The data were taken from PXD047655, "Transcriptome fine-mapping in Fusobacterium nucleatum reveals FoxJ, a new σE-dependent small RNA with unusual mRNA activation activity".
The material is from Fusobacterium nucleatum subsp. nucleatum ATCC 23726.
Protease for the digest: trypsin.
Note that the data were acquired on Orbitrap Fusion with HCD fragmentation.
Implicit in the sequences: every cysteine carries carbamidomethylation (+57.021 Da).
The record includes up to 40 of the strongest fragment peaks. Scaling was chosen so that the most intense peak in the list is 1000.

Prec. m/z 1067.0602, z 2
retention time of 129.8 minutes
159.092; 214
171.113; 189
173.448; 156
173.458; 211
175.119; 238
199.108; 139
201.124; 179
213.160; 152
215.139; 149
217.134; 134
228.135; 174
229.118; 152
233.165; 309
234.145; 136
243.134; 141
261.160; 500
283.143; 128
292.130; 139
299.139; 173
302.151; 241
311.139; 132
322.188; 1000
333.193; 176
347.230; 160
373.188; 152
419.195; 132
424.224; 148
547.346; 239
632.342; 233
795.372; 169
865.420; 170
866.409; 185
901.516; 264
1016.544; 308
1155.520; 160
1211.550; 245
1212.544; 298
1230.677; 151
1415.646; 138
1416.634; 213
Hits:
1. TPYGWGQLTIN[Deamidated]GLVGELWK, 0.90
Cleavages seen: 7 of 18
Annotated peaks:
159.092; 214 W immonium
171.113; 189 a2
173.448; 156 unassigned
173.458; 211 unassigned
175.119; 238 unassigned
199.108; 139 b2
201.124; 179 unassigned
213.160; 152 unassigned
215.139; 149 unassigned
217.134; 134 unassigned
228.135; 174 unassigned
229.118; 152 unassigned
233.165; 309 unassigned
234.145; 136 unassigned
243.134; 141 unassigned
261.160; 500 unassigned
283.143; 128 unassigned
292.130; 139 unassigned
299.139; 173 unassigned
302.151; 241 unassigned
311.139; 132 unassigned
322.188; 1000 unassigned
333.193; 176 y2
347.230; 160 unassigned
373.188; 152 unassigned
419.195; 132 b4
424.224; 148 unassigned
547.346; 239 unassigned
632.342; 233 y5
795.372; 169 unassigned
865.420; 170 unassigned
866.409; 185 unassigned
901.516; 264 y8
1016.544; 308 y9
1155.520; 160 unassigned
1211.550; 245 unassigned
1212.544; 298 unassigned
1230.677; 151 y11
1415.646; 138 unassigned
1416.634; 213 unassigned